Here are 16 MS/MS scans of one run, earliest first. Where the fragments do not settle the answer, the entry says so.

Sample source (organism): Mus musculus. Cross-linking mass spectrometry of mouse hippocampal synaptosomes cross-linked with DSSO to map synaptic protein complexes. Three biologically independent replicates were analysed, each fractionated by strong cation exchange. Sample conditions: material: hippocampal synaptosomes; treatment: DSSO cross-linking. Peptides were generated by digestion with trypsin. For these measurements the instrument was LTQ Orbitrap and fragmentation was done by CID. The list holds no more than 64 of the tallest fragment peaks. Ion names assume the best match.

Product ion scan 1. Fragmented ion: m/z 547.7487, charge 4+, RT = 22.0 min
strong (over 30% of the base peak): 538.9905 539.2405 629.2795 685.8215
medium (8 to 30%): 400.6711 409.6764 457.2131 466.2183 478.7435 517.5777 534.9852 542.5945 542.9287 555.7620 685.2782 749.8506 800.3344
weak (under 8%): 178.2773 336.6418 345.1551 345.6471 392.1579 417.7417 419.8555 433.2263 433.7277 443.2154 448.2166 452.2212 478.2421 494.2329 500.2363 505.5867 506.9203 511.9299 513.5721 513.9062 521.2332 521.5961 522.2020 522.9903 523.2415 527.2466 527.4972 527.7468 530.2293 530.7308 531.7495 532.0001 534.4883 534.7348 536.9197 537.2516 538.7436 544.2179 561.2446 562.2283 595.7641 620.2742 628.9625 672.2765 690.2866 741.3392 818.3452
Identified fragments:
448.2166  y7^2
555.7620  y9^2
629.2795  y10^2
419.8555  y10^3
685.8215  y11^2
749.8506  y12^2
500.2363  y12^3
562.2283  b4
690.2866  b5
345.6471  b5^2
818.3452  b6
409.6764  b6^2
466.2183  b7^2
620.2742  y10-H2O^2
741.3392  y12-NH3^2
544.2179  b4-H2O
672.2765  b5-H2O
336.6418  b5-H2O^2
800.3344  b6-H2O
400.6711  b6-H2O^2
457.2131  b7-H2O^2
530.7308  b8-H2O^2
531.7495  prec-CH4SO^4
561.2446  int REM[+15.9949]Q
532.0001  prec-CH4SO^4 13C
Sequence: EREM[+15.9949]QQLM[+15.9949]SQPQHEQEK, 90%

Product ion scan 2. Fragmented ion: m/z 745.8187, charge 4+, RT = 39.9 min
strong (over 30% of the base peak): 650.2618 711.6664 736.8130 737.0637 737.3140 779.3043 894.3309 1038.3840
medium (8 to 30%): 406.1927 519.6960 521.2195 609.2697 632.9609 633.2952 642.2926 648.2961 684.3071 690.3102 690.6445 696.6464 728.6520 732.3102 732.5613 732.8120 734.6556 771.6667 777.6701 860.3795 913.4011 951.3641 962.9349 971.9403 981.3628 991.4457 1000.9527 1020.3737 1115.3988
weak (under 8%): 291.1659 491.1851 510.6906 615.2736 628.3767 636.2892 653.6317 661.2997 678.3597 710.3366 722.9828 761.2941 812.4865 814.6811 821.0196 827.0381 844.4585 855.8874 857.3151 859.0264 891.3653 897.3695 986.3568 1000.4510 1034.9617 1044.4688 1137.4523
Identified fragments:
291.1659  y3
406.1927  y4
521.2195  y5
650.2618  y6
779.3043  y7
894.3309  y8
981.3628  y9
491.1851  y9^2
1038.3840  y10
519.6960  y10^2
1137.4523  y11
860.3795  y16^2
615.2736  b15^3
971.9403  b16^2
648.2961  b16^3
1000.4510  b17^2
734.6556  b19^3
777.6701  b20^3
859.0264  b22^3
897.3695  b23^3
761.2941  y7-H2O
1020.3737  y10-H2O
510.6906  y10-H2O^2
1044.4688  y19-H2O^2
857.3151  b7-H2O
986.3568  b8-H2O
1115.3988  b9-H2O
855.8874  b14-H2O^2
913.4011  b15-H2O^2
962.9349  b16-H2O^2
991.4457  b17-H2O^2
1034.9617  b18-H2O^2
1000.9527  b17^2 13C
Sequence: EEEDKEDEEKPKIEDVGSDEEDDSGK, 90%

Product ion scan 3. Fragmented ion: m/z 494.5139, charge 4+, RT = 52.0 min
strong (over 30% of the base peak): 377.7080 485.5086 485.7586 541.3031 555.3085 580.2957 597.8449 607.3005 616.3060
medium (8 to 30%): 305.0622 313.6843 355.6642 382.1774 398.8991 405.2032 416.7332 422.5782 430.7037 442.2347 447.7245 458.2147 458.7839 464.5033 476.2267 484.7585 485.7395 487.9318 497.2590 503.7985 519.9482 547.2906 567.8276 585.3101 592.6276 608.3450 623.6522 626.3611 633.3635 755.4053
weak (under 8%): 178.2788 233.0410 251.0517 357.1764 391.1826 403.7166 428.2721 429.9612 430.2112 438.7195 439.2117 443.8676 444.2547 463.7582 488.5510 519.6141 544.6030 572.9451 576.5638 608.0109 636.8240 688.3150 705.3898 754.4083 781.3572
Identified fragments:
626.3611  y5
313.6843  y5^2
755.4053  y6
442.2347  y7^2
541.3031  y9^2
597.8449  y10^2
398.8991  y10^3
633.3635  y11^2
422.5782  y11^3
705.3898  y13^2
355.6642  b7^2
781.3572  b8
391.1826  b8^2
447.7245  b9^2
497.2590  b10^2
608.3450  y5-H2O
382.1774  b8-H2O^2
438.7195  b9-H2O^2
439.2117  b9-NH3^2
357.1764  int VQE
Sequence: HNLSNGSALVVQEPPREK, 90%

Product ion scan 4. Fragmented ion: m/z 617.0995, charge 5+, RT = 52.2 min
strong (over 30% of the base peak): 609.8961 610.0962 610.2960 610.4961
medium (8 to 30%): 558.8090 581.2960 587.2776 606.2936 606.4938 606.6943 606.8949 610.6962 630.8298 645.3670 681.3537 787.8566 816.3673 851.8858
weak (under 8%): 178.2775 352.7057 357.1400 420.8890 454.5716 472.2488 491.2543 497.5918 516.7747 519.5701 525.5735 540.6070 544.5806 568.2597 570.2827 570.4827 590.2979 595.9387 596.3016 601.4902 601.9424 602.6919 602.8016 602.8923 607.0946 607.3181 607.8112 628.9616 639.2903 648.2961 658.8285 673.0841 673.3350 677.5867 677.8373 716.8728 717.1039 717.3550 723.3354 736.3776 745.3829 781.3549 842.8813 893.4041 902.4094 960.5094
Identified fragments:
352.7057  y6^2
516.7747  y9^2
581.2960  y10^2
630.8298  y11^2
420.8890  y11^3
681.3537  y12^2
454.5716  y12^3
716.8728  y13^2
745.3829  y14^2
596.3016  y17^3
648.2961  b13^2
893.4041  b27^3
736.3776  y14-H2O^2
357.1400  b4-H2O
639.2903  b13-H2O^2
723.3354  b15-H2O^2
787.8566  b16-H2O^2
816.3673  b17-H2O^2
851.8858  b18-H2O^2
902.4094  b19-H2O^2
Sequence: ESGTGDKPEASHVPAEGATVENVDQATTRK, 90%

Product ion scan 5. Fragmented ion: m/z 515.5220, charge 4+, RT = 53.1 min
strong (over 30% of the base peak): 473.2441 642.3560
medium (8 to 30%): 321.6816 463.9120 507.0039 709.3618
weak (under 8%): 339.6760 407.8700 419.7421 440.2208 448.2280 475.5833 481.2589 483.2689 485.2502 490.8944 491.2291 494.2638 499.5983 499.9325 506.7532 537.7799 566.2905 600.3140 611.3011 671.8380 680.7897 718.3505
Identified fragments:
642.3560  y5
321.6816  y5^2
419.7421  y7^2
611.3011  b11^2
407.8700  b11^3
440.2208  b12^3
709.3618  b13^2
473.2441  b13^3
Sequence: RSTAPLHSDQQPVPEQLR, 60%; else something unlisted, 40%

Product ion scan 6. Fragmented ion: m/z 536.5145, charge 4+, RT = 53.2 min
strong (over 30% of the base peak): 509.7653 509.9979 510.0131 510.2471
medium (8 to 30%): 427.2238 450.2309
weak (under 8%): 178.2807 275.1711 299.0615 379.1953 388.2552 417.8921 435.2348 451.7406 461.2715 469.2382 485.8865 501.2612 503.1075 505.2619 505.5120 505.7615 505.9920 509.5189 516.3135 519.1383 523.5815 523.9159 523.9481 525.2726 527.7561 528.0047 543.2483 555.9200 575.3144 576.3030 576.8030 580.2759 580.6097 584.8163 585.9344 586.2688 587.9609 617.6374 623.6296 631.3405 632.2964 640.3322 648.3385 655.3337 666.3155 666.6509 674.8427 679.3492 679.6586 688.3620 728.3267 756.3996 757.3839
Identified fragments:
461.2715  y4
575.3144  y5
728.3267  b13^2
485.8865  b13^3
523.5815  b14^3
666.3155  b18^3
523.9159  b14^3 13C
666.6509  b18^3 13C
Sequence: MPPRRDAM[+15.9949]PSDANLNSINK, 30%; else M[+15.9949]PPRRDAMPSDANLNSINK, 30%; else something unlisted, 40%

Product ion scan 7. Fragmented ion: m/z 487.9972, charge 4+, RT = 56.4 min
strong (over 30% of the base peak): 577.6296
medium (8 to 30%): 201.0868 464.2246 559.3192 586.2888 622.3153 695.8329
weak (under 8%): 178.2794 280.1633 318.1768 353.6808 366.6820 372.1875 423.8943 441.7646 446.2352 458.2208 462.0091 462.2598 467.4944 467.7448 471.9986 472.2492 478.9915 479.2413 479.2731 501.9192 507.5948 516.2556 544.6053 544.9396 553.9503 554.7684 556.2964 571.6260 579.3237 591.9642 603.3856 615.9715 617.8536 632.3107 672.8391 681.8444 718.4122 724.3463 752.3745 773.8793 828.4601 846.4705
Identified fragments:
318.1768  y3
446.2352  y4
559.3192  y5
280.1633  y5^2
353.6808  y6^2
632.3107  y11^2
681.8444  y12^2
622.3153  b11^2
695.8329  b12^2
464.2246  b12^3
752.3745  b13^2
501.9192  b13^3
544.6053  b14^3
672.8391  y12-H2O^2
471.9986  prec-CH4SO^4
472.2492  prec-CH4SO^4 13C
544.9396  b14^3 13C
Sequence: KGQIC[+57.0215]VVHYTGM[+15.9949]LQNGK, 90%

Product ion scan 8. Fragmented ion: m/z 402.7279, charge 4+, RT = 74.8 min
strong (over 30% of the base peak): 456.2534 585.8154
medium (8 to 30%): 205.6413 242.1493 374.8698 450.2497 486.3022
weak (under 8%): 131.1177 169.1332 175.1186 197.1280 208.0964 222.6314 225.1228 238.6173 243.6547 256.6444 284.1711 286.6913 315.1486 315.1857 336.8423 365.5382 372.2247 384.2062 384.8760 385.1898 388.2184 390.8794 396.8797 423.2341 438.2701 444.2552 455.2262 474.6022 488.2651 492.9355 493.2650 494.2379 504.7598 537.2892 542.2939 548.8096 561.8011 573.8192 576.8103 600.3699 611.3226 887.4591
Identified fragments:
284.1711  y2
256.6444  y4^2
537.2892  y8^2
585.8154  y9^2
390.8794  y9^3
456.2534  y11^3
242.1493  b2
438.2701  b4
548.8096  b9^2
576.8103  y9-H2O^2
225.1228  b2-NH3
169.1332  int PV-CO
197.1280  int PV
Sequence: IQPVPYRLELDHK, 90%

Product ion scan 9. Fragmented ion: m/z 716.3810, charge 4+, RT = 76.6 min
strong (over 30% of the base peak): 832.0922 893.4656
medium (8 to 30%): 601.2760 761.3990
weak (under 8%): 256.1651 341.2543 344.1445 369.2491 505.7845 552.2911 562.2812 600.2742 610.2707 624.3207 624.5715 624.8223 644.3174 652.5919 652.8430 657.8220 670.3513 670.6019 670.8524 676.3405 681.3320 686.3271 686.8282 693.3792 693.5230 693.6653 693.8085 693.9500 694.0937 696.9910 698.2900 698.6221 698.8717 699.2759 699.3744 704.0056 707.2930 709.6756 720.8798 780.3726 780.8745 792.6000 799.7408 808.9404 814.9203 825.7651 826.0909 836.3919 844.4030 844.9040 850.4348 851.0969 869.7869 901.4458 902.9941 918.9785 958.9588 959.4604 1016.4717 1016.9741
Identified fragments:
552.2911  y10^2
720.8798  y13^2
814.9203  y15^2
850.4348  y16^2
761.3990  y21^3
799.7408  y22^3
832.0922  y23^3
869.7869  y24^3
652.5919  y24^4
893.4656  y25^3
670.3513  y25^4
698.6221  y26^4
256.1651  b3
369.2491  b4
652.8430  b13-NH3^2
341.2543  a4
670.6019  y25^4 13C
670.8524  y25^4 13C2
698.8717  y26^4 13C
Sequence: AIAIPDERTPVASTHSISSATTPDRIR, 90%

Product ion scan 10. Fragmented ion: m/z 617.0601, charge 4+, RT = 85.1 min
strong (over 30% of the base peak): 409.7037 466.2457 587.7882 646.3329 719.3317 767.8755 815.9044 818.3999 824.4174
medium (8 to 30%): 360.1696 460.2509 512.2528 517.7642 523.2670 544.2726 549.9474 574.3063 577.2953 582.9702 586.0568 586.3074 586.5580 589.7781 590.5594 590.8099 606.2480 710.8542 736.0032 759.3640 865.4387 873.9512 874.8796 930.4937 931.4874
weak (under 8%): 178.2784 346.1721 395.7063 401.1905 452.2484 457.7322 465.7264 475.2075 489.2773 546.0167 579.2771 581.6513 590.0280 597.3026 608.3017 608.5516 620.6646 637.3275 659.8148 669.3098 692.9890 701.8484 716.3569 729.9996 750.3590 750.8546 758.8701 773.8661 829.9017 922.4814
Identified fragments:
460.2509  y8^2
517.7642  y9^2
574.3063  y10^2
646.3329  y12^2
710.8542  y13^2
767.8755  y14^2
512.2528  y14^3
824.4174  y15^2
549.9474  y15^3
873.9512  y16^2
582.9702  y16^3
930.4937  y17^2
620.6646  y17^3
475.2075  b4
606.2480  b5
719.3317  b6
360.1696  b6^2
818.3999  b7
409.7037  b7^2
931.4874  b8
466.2457  b8^2
523.2670  b9^2
587.7882  b10^2
659.8148  b12^2
716.3569  b13^2
773.8661  b14^2
637.3275  y12-H2O^2
701.8484  y13-H2O^2
758.8701  y14-H2O^2
759.3640  y14-NH3^2
815.9044  y15-NH3^2
865.4387  y16-NH3^2
401.1905  b7-NH3^2
457.7322  b8-NH3^2
579.2771  b10-NH3^2
Sequence: RNM[+15.9949]GMIVINEGSLDGTRETLSR, 80%; else RNMGM[+15.9949]IVINEGSLDGTRETLSR, 10%

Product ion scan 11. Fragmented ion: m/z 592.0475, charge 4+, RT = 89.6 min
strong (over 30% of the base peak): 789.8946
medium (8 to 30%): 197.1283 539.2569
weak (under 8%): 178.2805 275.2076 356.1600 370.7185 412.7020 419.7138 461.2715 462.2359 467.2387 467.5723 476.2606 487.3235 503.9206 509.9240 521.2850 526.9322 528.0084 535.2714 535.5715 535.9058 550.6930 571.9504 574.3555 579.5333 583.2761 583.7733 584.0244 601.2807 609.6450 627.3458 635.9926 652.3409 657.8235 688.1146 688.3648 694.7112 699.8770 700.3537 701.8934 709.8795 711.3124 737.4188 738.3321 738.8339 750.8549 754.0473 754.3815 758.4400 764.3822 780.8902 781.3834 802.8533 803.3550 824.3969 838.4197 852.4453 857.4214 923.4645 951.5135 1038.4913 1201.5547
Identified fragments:
539.2569  y5
652.3409  y6
838.4197  y7
419.7138  y7^2
627.3458  b5
370.7185  b6^2
700.3537  b12^2
467.2387  b12^3
764.3822  b13^2
509.9240  b13^3
857.4214  b14^2
571.9504  b14^3
609.6450  b15^3
754.0473  b19^3
467.5723  b12^3 13C
754.3815  b19^3 13C
Sequence: RVEELLGRPM[+15.9949]DSQWIPHAQS, 90%

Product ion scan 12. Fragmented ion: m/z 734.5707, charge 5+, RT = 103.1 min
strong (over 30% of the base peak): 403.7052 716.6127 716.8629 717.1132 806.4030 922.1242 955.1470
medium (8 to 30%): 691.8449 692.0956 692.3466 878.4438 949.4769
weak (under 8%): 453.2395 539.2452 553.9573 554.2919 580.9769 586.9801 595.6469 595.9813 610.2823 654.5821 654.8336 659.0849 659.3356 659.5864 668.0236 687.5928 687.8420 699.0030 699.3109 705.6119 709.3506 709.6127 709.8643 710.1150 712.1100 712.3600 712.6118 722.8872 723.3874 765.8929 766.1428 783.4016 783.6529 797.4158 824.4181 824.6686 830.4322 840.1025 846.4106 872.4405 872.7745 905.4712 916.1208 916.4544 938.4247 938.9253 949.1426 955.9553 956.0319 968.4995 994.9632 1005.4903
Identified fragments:
539.2452  y4
610.2823  y5
709.3506  y6
806.4030  y7
403.7052  y7^2
905.4712  y8
453.2395  y8^2
955.9553  y16^2
1005.4903  y17^2
722.8872  b14^2
830.4322  b16^2
553.9573  b16^3
586.9801  b17^3
668.0236  b19^3
797.4158  b22^3
840.1025  b23^3
878.4438  b24^3
922.1242  b25^3
955.1470  b26^3
554.2919  b16^3 13C
723.3874  b14^2 13C
Sequence: HAGPPVLPRPSSTFNTVSRPQYQDMVPVAYNDK, 90%

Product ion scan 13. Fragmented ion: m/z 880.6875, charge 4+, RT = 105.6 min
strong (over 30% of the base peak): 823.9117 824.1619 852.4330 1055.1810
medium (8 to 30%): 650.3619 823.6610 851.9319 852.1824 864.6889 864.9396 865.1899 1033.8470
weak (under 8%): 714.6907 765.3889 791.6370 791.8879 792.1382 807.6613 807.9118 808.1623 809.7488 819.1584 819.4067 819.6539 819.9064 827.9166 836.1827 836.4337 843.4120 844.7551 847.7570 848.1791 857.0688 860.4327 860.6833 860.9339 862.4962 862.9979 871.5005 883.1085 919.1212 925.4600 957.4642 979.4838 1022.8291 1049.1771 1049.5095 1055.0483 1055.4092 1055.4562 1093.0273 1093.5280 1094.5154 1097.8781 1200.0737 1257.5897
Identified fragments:
650.3619  y5
765.3889  y6
979.4838  y8
1094.5154  y9
925.4600  y24^3
1022.8291  y26^3
1055.1810  y27^3
791.6370  y27^4
1097.8781  y28^3
823.6610  y28^4
851.9319  y29^4
847.7570  b22^3
919.1212  b24^3
957.4642  b25^3
864.6889  prec-CH4SO^4
791.8879  y27^4 13C
792.1382  y27^4 13C2
823.9117  y28^4 13C
824.1619  y28^4 13C2
852.1824  y29^4 13C
852.4330  y29^4 13C2
864.9396  prec-CH4SO^4 13C
865.1899  prec-CH4SO^4 13C2
Sequence: DIKPEYQYM[+15.9949]PRPGLRPAPNSVDVDDFINTR, 90%

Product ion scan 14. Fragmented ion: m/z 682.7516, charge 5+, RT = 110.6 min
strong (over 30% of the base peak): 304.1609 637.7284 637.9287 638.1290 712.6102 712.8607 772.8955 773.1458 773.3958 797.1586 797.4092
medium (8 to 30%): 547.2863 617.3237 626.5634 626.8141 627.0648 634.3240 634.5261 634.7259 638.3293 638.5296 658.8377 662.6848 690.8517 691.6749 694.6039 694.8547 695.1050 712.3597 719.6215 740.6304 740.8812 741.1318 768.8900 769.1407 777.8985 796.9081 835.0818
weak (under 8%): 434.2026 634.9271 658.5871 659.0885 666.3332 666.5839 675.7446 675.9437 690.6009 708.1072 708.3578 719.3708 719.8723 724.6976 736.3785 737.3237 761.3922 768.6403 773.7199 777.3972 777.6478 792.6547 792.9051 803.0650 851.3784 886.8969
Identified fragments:
304.1609  y2
617.3237  y5
691.6749  y18^3
724.6976  y19^3
773.7199  y20^3
835.0818  y22^3
637.7284  y28^5
761.3922  b21^3
434.2026  b4-NH3
547.2863  b5-NH3
634.3240  b6-NH3
637.9287  y28^5 13C
638.1290  y28^5 13C2
638.3293  y28^5 13C3
Sequence: QPPQLSQKPSFVTFRGEPAEGFNHLVVDER, 60%; else something unlisted, 40%

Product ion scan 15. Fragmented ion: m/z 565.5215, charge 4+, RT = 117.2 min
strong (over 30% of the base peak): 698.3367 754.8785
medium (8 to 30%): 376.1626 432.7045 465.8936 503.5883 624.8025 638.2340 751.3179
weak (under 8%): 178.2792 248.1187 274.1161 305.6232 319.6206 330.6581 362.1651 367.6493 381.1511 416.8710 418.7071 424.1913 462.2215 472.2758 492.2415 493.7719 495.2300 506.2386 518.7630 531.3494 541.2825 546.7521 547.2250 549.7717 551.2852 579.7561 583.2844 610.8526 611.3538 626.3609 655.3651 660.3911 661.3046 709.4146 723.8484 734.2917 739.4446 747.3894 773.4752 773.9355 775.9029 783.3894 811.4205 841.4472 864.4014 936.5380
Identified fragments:
493.7719  y9^2
551.2852  y10^2
624.8025  y11^2
416.8710  y11^3
698.3367  y12^2
465.8936  y12^3
754.8785  y13^2
503.5883  y13^3
811.4205  y14^2
541.2825  y14^3
381.1511  b3
638.2340  b5
319.6206  b5^2
751.3179  b6
376.1626  b6^2
864.4014  b7
432.7045  b7^2
506.2386  b8^2
579.7561  b9^2
734.2917  b6-NH3
367.6493  b6-NH3^2
424.1913  b7-NH3^2
Sequence: DHQPC[+57.0215]IIFM[+15.9949]DEIDAIGGRR, 90%

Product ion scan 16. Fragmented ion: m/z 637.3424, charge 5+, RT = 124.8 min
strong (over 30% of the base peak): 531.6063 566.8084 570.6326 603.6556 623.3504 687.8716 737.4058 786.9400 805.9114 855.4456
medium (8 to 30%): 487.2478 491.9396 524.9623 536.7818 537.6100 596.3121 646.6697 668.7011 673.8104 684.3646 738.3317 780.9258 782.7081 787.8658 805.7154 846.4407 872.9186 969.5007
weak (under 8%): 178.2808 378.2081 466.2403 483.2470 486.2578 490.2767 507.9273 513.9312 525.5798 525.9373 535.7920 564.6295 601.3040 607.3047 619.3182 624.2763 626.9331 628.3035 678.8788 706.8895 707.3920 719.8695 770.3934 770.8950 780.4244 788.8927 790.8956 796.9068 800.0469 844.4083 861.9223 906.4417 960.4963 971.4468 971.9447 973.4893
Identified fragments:
566.8084  y10^2
378.2081  y10^3
623.3504  y11^2
687.8716  y12^2
737.4058  y13^2
491.9396  y13^3
786.9400  y14^2
524.9623  y14^3
719.8695  b12^2
770.3934  b13^2
513.9312  b13^3
805.9114  b14^2
537.6100  b14^3
855.4456  b15^2
570.6326  b15^3
603.6556  b16^3
969.5007  b17^2
646.6697  b17^3
684.3646  b18^3
624.2763  y5-NH3
796.9068  b14-H2O^2
846.4407  b15-H2O^2
960.4963  b17-H2O^2
466.2403  int IQHS
770.8950  b13^2 13C
Sequence: EKPVIQHSIDYQTAVVEIPPALIVHDDR, 90%